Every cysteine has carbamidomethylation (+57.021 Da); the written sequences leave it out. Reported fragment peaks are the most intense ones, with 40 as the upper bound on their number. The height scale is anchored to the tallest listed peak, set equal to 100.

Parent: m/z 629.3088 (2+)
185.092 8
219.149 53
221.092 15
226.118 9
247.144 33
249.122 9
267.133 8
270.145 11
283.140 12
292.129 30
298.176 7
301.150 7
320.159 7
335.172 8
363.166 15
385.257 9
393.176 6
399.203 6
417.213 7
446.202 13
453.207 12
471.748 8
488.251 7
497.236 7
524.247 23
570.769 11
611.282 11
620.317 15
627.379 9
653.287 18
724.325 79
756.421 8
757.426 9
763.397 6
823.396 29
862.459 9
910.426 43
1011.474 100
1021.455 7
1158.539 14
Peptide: VFTSVAEAYDR
Match confidence: 99%
PTMs: none; Intensity explained: 63%; Cleavages seen: 8 of 10; Organism: Chaetomium thermophilum; Observed mass: 1256.603 Da
Assigned peaks:
453.207 y3
524.247 y4
653.287 y5
724.325 y6
823.396 y7
910.426 y8
1011.474 y9
1158.539 y10
247.144 b2
497.236 y9-H2O++
570.769 y10-H2O++
417.213 b4-H2O
219.149 a2
249.122 int FT

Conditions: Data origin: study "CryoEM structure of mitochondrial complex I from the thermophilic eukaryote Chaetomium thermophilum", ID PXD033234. Organism(s): Thermochaetoides thermophila. Experimental condition: material: purified mitochondrial complex I. Proteins were subjected to digestion with trypsin. Acquired on Orbitrap Fusion Lumos with HCD.